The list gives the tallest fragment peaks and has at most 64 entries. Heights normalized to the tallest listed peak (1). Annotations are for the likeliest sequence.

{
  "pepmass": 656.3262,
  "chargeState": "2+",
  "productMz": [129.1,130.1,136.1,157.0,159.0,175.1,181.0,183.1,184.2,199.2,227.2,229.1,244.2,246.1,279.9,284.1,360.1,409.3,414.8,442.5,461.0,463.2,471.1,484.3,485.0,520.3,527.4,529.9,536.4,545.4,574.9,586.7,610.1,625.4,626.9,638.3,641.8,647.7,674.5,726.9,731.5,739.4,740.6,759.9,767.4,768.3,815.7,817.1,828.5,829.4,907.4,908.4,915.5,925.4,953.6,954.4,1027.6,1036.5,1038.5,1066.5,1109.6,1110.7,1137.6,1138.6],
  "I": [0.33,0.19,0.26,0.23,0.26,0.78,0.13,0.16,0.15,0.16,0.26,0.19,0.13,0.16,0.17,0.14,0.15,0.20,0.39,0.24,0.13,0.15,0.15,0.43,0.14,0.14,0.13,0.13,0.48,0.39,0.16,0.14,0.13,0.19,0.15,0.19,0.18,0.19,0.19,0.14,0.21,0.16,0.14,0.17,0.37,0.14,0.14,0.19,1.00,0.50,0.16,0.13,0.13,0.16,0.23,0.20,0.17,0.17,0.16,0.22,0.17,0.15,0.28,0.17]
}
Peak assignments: y1+ +R (175.1); y2+ +A (246.1); y4+ +WL (545.4); y5+ +E (674.5); y6+ +G (731.5); y7+ +P (828.5); y7++ (414.8); y9++ +SR (536.4); b4+ (484.3); b6+ +PG (638.3); b7+ +E (767.4); b8+ +W (953.6); b9+ +L (1066.5); b10+ +A (1137.6); y4-H2O+ (527.4); a7+ (739.4); a10+ (1109.6); prec-H2O++ (647.7); Imm-W (159.0); b7+ iso1 (768.3); y7+ iso1 (829.4); b10+ iso1 (1138.6)
Ranking:
- [Ammonia-loss]-QESRPGEWLAR [99%]
Mods: ammonia loss on the N-terminus | Molecular formula: C57H86N18O18 | Monoisotopic mass: 1310.6367 Da | Matched intensity: 50% | Bond coverage: 8 of 10 | Species: Mus musculus | Precursor neutral mass: 1310.638 Da | Order taken from the database: Q1-E2, S3-R4

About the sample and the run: Sample species: Mus musculus. The sample: strain: iRin37-WT (rat insulinoma cell line); material: cells, immunoprecipitated Cx37 gel band; genotype: doxycycline-inducible wild type Cx37; time: 24 h doxycycline induction; extract: Cx37 immunoprecipitation, in-gel trypsin digest. The data come from Orbitrap Fusion Lumos. Expect fragment mass errors of up to 0.5 m/z.